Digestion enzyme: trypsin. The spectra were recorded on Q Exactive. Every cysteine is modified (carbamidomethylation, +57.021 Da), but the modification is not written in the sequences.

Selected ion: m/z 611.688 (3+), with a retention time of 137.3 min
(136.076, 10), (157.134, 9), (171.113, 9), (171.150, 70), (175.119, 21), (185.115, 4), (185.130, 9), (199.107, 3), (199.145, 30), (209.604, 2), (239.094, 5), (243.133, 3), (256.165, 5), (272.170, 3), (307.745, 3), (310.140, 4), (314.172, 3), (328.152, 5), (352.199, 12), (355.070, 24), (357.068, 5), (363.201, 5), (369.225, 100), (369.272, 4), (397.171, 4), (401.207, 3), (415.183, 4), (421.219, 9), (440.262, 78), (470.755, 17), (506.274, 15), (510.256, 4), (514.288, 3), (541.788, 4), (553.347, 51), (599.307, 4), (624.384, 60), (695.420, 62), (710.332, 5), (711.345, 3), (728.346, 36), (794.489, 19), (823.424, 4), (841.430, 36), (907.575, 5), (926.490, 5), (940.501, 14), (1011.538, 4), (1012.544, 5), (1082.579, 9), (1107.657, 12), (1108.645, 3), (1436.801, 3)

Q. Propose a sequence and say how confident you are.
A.
  VVPTESLAELVAAIAPPR - 0.99

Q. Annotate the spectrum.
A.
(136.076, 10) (?), (157.134, 9) (LA-CO internal), (171.113, 9) (VA internal), (171.150, 70) (a_2), (175.119, 21) (y_1), (185.115, 4) (y_3²⁺), (185.130, 9) (LA internal), (199.107, 3) (PT internal), (199.145, 30) (b_2), (209.604, 2) (?), (239.094, 5) (?), (243.133, 3) (EL internal), (256.165, 5) (AAI internal), (272.170, 3) (y_2), (307.745, 3) (?), (310.140, 4) (PTE-H2O internal), (314.172, 3) (LAE internal), (328.152, 5) (PTE internal), (352.199, 12) (y_3-NH3), (355.070, 24) (?), (357.068, 5) (?), (363.201, 5) (?), (369.225, 100) (y_3), (369.272, 4) (?), (397.171, 4) (?), (401.207, 3) (ESLA internal), (415.183, 4) (PTES internal), (421.219, 9) (?), (440.262, 78) (y_4), (470.755, 17) (?), (506.274, 15) (?), (510.256, 4) (?), (514.288, 3) (?), (541.788, 4) (?), (553.347, 51) (y_5), (599.307, 4) (PTESLA internal), (624.384, 60) (y_6), (695.420, 62) (y_7), (710.332, 5) (?), (711.345, 3) (?), (728.346, 36) (?), (794.489, 19) (y_8), (823.424, 4) (?), (841.430, 36) (?), (907.575, 5) (y_9), (926.490, 5) (b_9), (940.501, 14) (?), (1011.538, 4) (?), (1012.544, 5) (?), (1082.579, 9) (?), (1107.657, 12) (y_11), (1108.645, 3) (?), (1436.801, 3) (y_14)

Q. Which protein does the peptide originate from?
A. 6-phosphogluconate dehydrogenase, decarboxylating (Pden_2393, A1B4N7), residues 53 to 70.

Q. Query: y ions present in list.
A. y1, y2, y3, y4, y5, y6, y7, y8, y9, y11 and y14.

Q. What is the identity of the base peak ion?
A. It is y_3 at m/z 369.225: the last 3 residues (PPR), charge 1+.